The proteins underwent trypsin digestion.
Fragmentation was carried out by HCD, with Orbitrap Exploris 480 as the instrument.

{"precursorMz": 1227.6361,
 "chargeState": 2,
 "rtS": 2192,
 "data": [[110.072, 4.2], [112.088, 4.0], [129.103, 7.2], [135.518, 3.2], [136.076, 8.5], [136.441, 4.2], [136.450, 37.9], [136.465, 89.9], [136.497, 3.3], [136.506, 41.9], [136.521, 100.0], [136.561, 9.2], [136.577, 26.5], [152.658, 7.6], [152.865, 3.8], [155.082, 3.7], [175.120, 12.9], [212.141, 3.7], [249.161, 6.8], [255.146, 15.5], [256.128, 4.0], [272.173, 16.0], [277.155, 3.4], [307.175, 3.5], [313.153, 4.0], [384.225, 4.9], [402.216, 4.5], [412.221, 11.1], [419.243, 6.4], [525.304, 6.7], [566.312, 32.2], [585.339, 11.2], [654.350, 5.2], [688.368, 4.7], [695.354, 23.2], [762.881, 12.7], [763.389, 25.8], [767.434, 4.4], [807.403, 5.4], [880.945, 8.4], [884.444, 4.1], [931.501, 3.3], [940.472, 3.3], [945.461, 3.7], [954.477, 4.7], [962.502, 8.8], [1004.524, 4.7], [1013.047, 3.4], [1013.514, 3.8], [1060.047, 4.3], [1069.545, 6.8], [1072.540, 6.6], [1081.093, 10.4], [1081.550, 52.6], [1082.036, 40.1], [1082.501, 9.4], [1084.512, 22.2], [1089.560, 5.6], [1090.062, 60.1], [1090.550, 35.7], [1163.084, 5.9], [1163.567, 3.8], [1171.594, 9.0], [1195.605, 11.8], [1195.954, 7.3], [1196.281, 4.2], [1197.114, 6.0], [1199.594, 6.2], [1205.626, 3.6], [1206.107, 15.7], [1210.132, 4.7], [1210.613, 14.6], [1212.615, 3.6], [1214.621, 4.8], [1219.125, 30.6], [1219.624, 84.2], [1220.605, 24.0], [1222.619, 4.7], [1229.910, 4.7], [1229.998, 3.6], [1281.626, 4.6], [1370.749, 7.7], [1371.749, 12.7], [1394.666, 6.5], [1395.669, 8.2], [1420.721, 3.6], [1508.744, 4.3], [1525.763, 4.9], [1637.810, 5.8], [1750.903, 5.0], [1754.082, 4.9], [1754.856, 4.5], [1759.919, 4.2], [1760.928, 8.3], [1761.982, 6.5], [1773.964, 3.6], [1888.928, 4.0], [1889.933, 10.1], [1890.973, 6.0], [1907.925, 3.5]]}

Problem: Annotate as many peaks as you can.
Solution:
175.120 → y1 +R
272.173 → y2 +P
419.243 → y3 +F
566.312 → y4 +F
695.354 → y5 +E
1084.512 → y8 +PYE
762.881 → y12^2+
1089.560 → y19^2+
277.155 → b2 +LY
688.368 → b7
1370.749 → b13
1759.919 → b16 +PYE
1888.928 → b17 +E
255.146 → y2-17
402.216 → y3-17
1222.619 → y9-18
1394.666 → y11-17
249.161 → a2
1219.125 → precursor-17^2+
112.088 → Imm-R-17
136.076 → Imm-Y
1219.624 → precursor-17^2+ isotope
1371.749 → b13 isotope
1395.669 → y11-17 isotope
1760.928 → b16 isotope

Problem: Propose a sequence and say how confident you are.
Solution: LYPGTGVIEINGRPYEEFFPR, 99%

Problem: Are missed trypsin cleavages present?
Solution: No, none.

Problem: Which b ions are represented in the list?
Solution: b2, b7, b13, b16 and b17.